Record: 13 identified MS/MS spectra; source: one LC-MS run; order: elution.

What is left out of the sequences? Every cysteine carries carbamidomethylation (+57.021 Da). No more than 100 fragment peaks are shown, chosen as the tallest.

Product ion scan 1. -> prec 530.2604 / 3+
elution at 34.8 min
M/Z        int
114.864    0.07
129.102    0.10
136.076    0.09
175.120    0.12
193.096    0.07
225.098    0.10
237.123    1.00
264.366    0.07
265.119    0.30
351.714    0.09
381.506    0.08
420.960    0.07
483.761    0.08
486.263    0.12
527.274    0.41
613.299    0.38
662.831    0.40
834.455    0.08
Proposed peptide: TYVGDSPDDKAHKR
Posterior probability: 90%
Annotated peaks: 136.076 imm Y, 175.120 y1, 237.123 a2, 265.119 b2, 483.761 y8²⁺, 527.274 y9²⁺, 613.299 y11²⁺, 662.831 y12²⁺

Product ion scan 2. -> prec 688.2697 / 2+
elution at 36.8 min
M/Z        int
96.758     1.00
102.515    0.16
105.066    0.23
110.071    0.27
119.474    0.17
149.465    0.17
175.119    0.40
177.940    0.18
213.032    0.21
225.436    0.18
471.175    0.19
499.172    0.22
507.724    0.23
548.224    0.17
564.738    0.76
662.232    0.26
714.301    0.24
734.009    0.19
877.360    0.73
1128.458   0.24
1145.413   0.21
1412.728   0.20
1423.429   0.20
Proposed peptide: SCGGHYSSSYDR
Posterior probability: 90%
Annotated peaks: 110.071 imm H, 175.119 y1, 471.175 a5, 499.172 b5, 507.724 y8²⁺, 564.738 y10²⁺, 662.232 b6, 714.301 y6, 877.360 y7, 1128.458 y10

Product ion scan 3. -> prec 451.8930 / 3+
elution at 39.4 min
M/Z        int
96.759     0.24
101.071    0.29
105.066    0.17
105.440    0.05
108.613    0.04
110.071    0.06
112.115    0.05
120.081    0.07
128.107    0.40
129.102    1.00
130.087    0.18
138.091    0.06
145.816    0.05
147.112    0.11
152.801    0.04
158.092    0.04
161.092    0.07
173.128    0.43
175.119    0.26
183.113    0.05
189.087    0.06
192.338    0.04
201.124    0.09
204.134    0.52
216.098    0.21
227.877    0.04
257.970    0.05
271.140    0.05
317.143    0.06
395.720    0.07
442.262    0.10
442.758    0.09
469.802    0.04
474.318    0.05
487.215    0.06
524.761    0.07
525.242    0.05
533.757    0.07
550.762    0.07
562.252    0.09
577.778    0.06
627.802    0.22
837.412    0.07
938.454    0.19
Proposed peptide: VTSQTFKNEDGK
Posterior probability: 99%
Annotated peaks: 101.071 imm Q, 120.081 imm F, 129.102 y1-H2O, 130.087 y1-NH3, 147.112 y1, 173.128 a2, 183.113 b2-H2O, 201.124 b2, 204.134 y2, 317.143 internal TSQ, 487.215 internal KNED, 524.761 y9-H2O²⁺, 525.242 y9-NH3²⁺, 533.757 y9²⁺, 562.252 y5, 627.802 y11²⁺, 837.412 y7, 938.454 y8

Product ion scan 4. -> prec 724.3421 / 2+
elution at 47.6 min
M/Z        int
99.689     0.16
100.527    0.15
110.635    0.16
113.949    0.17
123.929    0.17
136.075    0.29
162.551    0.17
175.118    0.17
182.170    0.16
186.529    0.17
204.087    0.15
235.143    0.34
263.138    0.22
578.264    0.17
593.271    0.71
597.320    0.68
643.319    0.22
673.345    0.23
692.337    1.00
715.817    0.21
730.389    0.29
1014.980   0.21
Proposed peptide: YVGNM(+15.99)HGNEVVGR
Posterior probability: 90%
Annotated peaks: 136.075 imm Y, 175.118 y1, 235.143 a2, 263.138 b2, 593.271 y11²⁺, 715.817 p-NH3²⁺, 730.389 y7

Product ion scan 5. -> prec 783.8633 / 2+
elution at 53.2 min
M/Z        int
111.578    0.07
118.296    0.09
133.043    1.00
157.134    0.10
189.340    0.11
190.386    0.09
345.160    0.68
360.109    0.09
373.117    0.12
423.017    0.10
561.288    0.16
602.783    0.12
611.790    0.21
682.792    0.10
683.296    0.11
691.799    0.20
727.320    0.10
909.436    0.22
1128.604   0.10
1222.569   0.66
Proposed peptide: IACPDTPNHPDTTK
Posterior probability: 90%
Annotated peaks: 133.043 imm C(cam), 157.134 a2, 345.160 b3, 373.117 internal CPD, 561.288 y5, 602.783 y11-H2O²⁺, 611.790 y11²⁺, 682.792 y12-H2O²⁺, 683.296 y12-NH3²⁺, 691.799 y12²⁺, 727.320 y13²⁺, 909.436 y8, 1222.569 y11

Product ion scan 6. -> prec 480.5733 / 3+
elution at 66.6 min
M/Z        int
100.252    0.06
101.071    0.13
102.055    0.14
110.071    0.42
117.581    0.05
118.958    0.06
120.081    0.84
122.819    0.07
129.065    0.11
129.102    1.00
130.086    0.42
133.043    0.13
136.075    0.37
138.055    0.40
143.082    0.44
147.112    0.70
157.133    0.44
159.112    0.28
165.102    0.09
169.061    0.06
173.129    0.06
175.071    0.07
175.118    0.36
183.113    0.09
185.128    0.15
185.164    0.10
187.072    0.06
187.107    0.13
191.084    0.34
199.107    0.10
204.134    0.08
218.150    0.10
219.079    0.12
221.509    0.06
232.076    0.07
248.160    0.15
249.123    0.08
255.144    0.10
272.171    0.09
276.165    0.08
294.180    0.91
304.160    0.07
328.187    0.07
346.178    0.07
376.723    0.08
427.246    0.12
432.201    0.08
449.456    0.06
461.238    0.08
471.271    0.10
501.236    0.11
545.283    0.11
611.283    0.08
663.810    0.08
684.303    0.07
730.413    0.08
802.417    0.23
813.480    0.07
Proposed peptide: LADSNHGTVICPR
Posterior probability: 99%
Annotated peaks: 110.071 imm H, 133.043 imm C(cam), 157.133 a2, 175.118 y1, 185.128 b2, 255.144 y2-NH3, 272.171 y2, 432.201 y3, 461.238 y8-H2O²⁺, 501.236 b5, 545.283 y4, 663.810 y12²⁺, 802.417 y7

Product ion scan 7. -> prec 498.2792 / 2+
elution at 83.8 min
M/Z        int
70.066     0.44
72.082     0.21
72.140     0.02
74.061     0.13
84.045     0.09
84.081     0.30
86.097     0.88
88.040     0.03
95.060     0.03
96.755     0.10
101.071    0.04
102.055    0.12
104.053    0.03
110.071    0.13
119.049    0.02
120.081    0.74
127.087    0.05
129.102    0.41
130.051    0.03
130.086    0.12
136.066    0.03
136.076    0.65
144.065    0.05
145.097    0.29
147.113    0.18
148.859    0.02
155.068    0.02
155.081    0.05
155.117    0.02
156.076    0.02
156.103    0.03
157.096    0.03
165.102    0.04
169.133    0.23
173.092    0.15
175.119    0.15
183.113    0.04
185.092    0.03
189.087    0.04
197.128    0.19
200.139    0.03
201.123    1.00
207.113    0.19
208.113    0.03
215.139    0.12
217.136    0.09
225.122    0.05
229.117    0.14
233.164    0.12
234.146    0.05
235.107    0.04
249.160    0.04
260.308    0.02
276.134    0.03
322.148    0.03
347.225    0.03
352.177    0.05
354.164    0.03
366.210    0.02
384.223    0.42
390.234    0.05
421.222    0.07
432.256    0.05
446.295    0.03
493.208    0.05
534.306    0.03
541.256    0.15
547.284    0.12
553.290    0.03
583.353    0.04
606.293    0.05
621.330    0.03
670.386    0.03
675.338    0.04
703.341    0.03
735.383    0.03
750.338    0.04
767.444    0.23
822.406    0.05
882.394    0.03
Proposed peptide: DIPSHVLSK
Posterior probability: 99%
Annotated peaks: 70.066 imm P, 72.082 imm V, 84.081 imm K-NH3, 86.097 imm L/I, 88.040 a1, 110.071 imm H, 129.102 y1-H2O, 130.086 y1-NH3, 147.113 y1, 157.096 internal PS-CO, 185.092 internal PS, 201.123 a2, 215.139 y4-NH3²⁺, 229.117 b2, 234.146 y2, 322.148 internal PSH, 347.225 y3, 384.223 y7²⁺, 432.256 y8-NH3²⁺, 446.295 y4, 583.353 y5, 621.330 internal PSHVLS, 670.386 y6, 767.444 y7

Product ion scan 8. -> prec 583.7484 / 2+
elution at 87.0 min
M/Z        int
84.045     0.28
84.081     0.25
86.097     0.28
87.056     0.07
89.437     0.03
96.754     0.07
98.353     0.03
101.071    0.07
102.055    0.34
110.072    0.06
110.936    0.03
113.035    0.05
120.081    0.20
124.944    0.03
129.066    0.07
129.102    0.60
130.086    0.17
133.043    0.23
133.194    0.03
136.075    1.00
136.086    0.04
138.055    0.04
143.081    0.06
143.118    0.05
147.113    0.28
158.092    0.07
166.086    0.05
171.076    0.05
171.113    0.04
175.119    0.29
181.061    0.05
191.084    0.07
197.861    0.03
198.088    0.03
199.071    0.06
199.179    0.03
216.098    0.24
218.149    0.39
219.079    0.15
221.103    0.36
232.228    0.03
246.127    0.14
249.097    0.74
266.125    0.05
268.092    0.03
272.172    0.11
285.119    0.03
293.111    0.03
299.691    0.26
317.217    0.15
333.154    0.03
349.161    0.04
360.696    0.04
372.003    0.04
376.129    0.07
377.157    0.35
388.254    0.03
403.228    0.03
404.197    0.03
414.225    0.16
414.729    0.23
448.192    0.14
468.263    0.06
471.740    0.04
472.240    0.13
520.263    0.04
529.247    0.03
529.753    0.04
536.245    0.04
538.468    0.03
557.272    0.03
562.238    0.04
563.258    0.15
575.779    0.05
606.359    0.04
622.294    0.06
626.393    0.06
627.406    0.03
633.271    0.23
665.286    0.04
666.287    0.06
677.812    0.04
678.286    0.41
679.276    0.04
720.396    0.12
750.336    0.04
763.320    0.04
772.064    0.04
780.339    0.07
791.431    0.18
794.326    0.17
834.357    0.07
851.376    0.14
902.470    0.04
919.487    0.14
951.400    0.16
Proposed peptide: TNCIDCLDR
Posterior probability: 90%
Annotated peaks: 86.097 imm L/I, 87.056 imm N, 133.043 imm C(cam), 158.092 y1-NH3, 175.119 y1, 198.088 b2-H2O, 199.071 b2-NH3, 216.098 b2, 376.129 b3, 403.228 y3, 563.258 y4, 678.286 y5, 951.400 y7

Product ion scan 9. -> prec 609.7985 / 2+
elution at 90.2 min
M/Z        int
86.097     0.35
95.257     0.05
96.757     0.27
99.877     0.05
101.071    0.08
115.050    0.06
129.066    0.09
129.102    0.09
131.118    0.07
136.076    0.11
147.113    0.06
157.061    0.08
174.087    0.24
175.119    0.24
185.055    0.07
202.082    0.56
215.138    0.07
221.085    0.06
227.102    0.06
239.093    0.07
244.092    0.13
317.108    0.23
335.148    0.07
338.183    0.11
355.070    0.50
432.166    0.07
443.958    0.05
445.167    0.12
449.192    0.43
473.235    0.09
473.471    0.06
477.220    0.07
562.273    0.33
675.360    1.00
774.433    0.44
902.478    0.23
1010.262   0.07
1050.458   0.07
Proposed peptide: NSDQVLINCR
Posterior probability: 99%
Annotated peaks: 86.097 imm L/I, 101.071 imm Q, 174.087 a2, 175.119 y1, 185.055 b2-NH3, 202.082 b2, 244.092 internal DQ, 317.108 b3, 335.148 y2, 338.183 y5²⁺, 432.166 y3-NH3, 445.167 b4, 449.192 y3, 562.273 y4, 675.360 y5, 774.433 y6, 902.478 y7

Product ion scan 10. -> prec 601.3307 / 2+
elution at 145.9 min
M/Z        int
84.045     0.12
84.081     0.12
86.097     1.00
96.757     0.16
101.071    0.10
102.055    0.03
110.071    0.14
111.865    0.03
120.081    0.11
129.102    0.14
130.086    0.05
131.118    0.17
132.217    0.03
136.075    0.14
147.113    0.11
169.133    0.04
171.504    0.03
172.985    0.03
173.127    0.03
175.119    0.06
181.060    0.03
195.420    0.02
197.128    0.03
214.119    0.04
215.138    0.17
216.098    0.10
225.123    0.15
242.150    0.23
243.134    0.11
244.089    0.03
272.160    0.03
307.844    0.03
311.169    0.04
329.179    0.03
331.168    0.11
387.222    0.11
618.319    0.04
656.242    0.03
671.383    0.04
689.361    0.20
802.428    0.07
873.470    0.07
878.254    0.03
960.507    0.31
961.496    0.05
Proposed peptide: LQSALAELSNR
Posterior probability: 99%
Annotated peaks: 84.045 imm E-H2O, 86.097 imm L/I, 101.071 imm Q, 102.055 imm E, 175.119 y1, 215.138 internal EL-CO, 216.098 internal QS, 225.123 b2-NH3, 242.150 b2, 243.134 internal EL, 272.160 internal SAL, 311.169 b3-H2O, 329.179 b3, 618.319 y5, 689.361 y6, 802.428 y7, 873.470 y8, 960.507 y9

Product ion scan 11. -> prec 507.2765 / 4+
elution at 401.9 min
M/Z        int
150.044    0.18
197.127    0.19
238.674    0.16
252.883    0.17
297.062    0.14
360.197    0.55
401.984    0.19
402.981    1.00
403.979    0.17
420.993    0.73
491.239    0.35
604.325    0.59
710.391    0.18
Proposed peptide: FVIHNVEELEVLLMANR
Posterior probability: 90%
Annotated peaks: 360.197 y3, 491.239 y4, 604.325 y5, 710.391 b6

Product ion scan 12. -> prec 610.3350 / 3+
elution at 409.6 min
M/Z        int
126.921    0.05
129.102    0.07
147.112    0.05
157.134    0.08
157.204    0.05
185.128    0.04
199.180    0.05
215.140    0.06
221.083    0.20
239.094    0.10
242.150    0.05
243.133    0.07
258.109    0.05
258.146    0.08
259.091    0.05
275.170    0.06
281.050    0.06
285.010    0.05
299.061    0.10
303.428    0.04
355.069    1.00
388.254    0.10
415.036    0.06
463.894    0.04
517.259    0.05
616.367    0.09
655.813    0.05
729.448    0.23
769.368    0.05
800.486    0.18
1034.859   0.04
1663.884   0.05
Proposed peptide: SSQELIEELALDILQK
Posterior probability: 90%
Annotated peaks: 129.102 y1-H2O, 147.112 y1, 258.146 y2-NH3, 275.170 y2, 388.254 y3, 616.367 y5, 729.448 y6, 769.368 b7-H2O, 800.486 y7

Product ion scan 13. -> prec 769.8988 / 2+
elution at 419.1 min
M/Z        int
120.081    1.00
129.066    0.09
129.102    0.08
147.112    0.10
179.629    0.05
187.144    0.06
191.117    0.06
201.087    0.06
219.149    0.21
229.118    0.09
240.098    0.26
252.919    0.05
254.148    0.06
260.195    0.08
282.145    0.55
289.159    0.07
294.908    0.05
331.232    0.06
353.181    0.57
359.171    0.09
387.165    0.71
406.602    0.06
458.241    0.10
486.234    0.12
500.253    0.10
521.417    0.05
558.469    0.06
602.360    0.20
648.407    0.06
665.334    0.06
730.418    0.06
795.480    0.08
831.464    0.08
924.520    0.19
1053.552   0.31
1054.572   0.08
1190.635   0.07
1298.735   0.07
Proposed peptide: (-17.03)-QQFVEEFVFAAIK
Posterior probability: 99%
Annotated peaks: 120.081 imm F, 129.102 y1-H2O, 147.112 y1, 229.118 internal VE, 240.098 b2, 260.195 y2, 331.232 y3, 359.171 a3, 387.165 b3, 458.241 a4, 486.234 b4, 648.407 y6, 795.480 y7, 924.520 y8, 1053.552 y9

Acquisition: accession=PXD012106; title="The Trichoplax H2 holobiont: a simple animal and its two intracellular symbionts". Biological source: Trichoplax sp. H2. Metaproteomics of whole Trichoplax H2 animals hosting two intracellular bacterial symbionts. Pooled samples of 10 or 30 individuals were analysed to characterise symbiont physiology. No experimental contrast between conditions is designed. The sample: material: whole animals. Proteins were subjected to digestion with trypsin. Instrument: Q Exactive; fragmentation: HCD.